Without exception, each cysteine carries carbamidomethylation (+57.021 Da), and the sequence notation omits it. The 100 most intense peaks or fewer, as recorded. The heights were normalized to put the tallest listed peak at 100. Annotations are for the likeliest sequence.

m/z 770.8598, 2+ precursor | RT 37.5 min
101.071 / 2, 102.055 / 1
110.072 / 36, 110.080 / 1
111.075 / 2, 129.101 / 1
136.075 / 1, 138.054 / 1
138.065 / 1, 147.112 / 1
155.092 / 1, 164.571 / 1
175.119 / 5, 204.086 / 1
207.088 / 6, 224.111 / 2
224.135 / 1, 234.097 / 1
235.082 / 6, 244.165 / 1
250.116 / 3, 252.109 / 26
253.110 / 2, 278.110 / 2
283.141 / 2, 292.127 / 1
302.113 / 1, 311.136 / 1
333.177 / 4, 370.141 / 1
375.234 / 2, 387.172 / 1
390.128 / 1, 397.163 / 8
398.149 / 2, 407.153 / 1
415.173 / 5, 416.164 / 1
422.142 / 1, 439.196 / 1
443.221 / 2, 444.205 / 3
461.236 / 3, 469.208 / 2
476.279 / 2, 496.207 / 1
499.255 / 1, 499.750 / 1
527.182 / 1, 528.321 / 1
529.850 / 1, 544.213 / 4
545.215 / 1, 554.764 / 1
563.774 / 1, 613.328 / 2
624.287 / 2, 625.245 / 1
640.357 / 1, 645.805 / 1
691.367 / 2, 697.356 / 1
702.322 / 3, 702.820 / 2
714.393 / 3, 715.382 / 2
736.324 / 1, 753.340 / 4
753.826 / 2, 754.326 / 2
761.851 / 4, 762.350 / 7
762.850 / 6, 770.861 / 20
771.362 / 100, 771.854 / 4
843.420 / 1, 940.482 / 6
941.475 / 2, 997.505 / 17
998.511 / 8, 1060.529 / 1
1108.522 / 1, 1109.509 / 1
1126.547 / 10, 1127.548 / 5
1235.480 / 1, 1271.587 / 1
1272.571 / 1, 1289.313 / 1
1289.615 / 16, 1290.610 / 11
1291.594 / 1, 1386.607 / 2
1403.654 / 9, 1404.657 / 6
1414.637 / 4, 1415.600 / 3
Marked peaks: 175.12: y1 +R; 375.23: y3 +SL; 476.28: y4 +T; 714.39: y6 +TH; 843.42: y7 +E; 940.48: y8 +P; 997.51: y9 +G; 499.26: y9++; 1126.55: y10 +E; 563.77: y10++; 1289.62: y11 +Y; 1403.65: y12 +N; 702.32: y12++; 252.11: b2 +HN; 415.17: b3 +Y; 544.21: b4 +E; 697.36: y6-NH3; 1108.52: y10-H2O; 1109.51: y10-NH3; 554.76: y10-H2O++; 1271.59: y11-H2O; 1272.57: y11-NH3; 1386.61: y12-NH3; 234.10: b2-H2O; 235.08: b2-NH3; 397.16: b3-H2O; 398.15: b3-NH3; 527.18: b4-NH3; 224.11: a2; 387.17: a3; 761.85: precursor-H2O++; 762.35: precursor-NH3++; 770.86: precursor++; 407.15: internal-NYE; 102.06: imm. E; 110.07: imm. H; 136.08: imm. Y; 111.08: imm. H M+1; 253.11: b2 M+1; 545.22: b4 M+1; 702.82: y12++ M+1; 762.85: precursor-NH3++ M+1; 998.51: y9 M+1; 1127.55: y10 M+1; 1290.61: y11 M+1; 1404.66: y12 M+1
Candidates, best first: {"HNYEGPETHTSLR": "99%"}
PTMs: none
Elemental formula: C65H97N21O23
Calculated monoisotopic mass: 1539.7066 Da
Precursor mass error: -1.0 ppm
Matched intensity: 57%
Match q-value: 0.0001
Residues the ladder does not order: T8-H9, S11-L12

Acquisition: Taxon: Mus musculus. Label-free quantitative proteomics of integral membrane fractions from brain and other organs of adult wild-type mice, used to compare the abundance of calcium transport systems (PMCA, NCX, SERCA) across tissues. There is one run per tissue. Conditions of this sample: genotype: wild type; material: intestine; extract: integral membrane fraction (carbonate-extracted); time: adult. The peptides result from digestion with trypsin.